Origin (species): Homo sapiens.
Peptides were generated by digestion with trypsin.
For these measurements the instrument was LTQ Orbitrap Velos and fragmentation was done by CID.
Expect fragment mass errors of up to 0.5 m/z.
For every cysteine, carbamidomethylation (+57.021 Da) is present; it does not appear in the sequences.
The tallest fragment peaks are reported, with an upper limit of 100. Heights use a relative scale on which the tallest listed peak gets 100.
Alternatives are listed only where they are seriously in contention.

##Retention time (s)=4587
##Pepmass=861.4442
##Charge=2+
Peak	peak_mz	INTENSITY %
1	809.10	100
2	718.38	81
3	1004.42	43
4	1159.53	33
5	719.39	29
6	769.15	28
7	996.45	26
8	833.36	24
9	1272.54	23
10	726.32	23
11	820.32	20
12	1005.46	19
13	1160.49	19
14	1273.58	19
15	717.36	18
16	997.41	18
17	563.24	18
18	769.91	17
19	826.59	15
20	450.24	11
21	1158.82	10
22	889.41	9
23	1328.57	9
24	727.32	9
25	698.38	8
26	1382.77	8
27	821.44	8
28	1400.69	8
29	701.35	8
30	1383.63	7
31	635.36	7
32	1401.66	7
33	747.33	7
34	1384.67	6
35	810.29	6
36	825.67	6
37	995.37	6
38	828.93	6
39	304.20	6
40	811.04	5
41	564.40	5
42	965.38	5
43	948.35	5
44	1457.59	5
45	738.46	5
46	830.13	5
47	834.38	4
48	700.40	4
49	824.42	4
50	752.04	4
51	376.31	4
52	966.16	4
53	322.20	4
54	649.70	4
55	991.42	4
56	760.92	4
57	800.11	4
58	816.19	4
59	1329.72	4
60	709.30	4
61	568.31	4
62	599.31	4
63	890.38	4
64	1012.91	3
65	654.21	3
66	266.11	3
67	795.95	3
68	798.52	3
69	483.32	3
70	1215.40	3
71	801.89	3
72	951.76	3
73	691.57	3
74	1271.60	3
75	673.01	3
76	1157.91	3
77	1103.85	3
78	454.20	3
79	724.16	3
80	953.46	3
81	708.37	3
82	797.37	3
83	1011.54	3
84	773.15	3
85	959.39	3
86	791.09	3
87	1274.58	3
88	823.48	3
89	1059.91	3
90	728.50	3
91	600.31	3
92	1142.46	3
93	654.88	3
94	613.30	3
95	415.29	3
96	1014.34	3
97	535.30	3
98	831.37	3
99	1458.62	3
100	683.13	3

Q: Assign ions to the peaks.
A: 718.38 y6; 833.36 y7; 996.45 y8; 1159.53 y9; 1272.54 y10; 1400.69 y11; 322.20 b3; 450.24 b4; 563.24 b5; 726.32 b6; 889.41 b7; 1004.42 b8; 1328.57 b11; 1457.59 b12; 700.40 y6-H2O; 701.35 y6-NH3; 1142.46 y9-NH3; 304.20 b3-H2O; 708.37 b6-H2O; 709.30 b6-NH3; 535.30 a5; 698.38 a6; 564.40 b5+i; 719.39 y6+i; 727.32 b6+i; 834.38 y7+i; 890.38 b7+i; 997.41 y8+i; 1005.46 b8+i; 1160.49 y9+i; 1273.58 y10+i; 1329.72 b11+i; 1401.66 y11+i; 1458.62 b12+i

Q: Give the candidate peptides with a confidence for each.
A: ALHQLYYDPNIENK[+4.0251] - secure

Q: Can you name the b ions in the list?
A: b3, b4, b5, b6, b7, b8, b11 and b12.

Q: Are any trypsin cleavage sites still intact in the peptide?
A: Zero missed sites.